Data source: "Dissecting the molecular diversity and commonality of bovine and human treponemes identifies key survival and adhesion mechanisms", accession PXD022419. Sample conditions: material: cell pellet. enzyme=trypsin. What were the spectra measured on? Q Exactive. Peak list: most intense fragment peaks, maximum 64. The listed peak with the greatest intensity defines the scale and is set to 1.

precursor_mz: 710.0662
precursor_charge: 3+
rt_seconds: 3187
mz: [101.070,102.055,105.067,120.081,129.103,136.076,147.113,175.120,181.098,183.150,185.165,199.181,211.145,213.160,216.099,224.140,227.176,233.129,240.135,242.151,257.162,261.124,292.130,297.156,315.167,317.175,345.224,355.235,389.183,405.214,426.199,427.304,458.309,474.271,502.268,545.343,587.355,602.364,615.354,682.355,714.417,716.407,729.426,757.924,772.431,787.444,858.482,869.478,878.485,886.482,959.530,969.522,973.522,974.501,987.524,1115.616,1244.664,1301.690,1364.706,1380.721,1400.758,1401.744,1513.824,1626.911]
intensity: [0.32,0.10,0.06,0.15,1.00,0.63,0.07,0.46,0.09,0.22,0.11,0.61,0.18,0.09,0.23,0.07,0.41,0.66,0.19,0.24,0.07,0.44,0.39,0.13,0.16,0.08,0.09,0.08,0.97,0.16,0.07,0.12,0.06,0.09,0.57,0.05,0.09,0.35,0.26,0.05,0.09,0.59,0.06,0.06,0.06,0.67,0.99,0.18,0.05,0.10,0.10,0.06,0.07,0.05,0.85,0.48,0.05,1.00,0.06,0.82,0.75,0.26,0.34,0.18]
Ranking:
1) IPYQLIVGEKEAANGSLAVR (firm, 99%)
PTMs: none; Calculated monoisotopic mass: 2127.1688 Da; Precursor mass error: +3.7 ppm; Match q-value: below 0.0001; Protein match: Threonine--tRNA ligase (thrS, A0A0B7GZ01); Measured neutral mass: 2127.177 Da
Explained peaks: 175.12: y1, 345.22: y3, 458.31: y4, 545.34: y5, 602.36: y6, 716.41: y7, 787.44: y8, 858.48: y9, 987.52: y10, 1115.62: y11, 1244.66: y12, 1301.69: y13, 1400.76: y14, 1513.82: y15, 1626.91: y16, 959.53: y18++, 211.15: b2, 502.27: b4, 615.35: b5, 257.16: y2-NH3, 969.52: y10-H2O, 869.48: y17-NH3++, 183.15: a2, 474.27: a4, 587.36: a5, 185.17: IV-CO internal, 199.18: LI-CO internal, 213.16: IV internal, 227.18: LI internal, 233.13: PY-CO internal, 242.15: QL internal, 261.12: PY internal, 292.13: YQ internal, 297.16: GEK-H2O internal, 315.17: GEK internal, 355.24: QLI internal, 389.18: PYQ internal, 405.21: YQL internal, 714.42: PYQLIV internal, 101.07: immonium Q, 102.06: immonium E, 136.08: immonium Y